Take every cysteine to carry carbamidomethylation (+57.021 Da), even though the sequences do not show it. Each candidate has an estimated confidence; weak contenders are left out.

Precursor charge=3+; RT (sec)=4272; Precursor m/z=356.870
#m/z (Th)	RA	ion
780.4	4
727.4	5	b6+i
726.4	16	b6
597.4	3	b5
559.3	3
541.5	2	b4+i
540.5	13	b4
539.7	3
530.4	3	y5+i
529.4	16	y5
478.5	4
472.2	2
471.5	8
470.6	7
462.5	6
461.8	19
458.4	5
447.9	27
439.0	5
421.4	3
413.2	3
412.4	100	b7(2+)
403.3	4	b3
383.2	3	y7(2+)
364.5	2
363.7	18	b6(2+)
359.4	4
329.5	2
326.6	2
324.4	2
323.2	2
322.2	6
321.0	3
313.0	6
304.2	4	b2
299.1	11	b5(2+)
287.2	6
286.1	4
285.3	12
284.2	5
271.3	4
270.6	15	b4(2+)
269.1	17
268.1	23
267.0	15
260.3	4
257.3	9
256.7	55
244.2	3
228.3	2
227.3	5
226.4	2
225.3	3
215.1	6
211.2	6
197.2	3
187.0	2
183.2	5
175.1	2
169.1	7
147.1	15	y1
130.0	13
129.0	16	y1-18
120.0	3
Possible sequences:
#1 FRVHGEPVK | near certain, 99%
Mods: none | Chemical formula: C49H77N15O12 | Bonds covered: 7 of 8 | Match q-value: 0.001 | Protein: SUN domain-containing protein 1 (SUN1, O94901) | Position in protein: 777-785 | Observed mass: 1067.588 Da | Stretches of unproven order: F1-R2

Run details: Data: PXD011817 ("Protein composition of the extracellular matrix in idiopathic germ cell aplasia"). Derived from Homo sapiens. Protein cleavage by trypsin. Recorded on LTQ Orbitrap. MS2 resolution: low (0.5 m/z tolerance).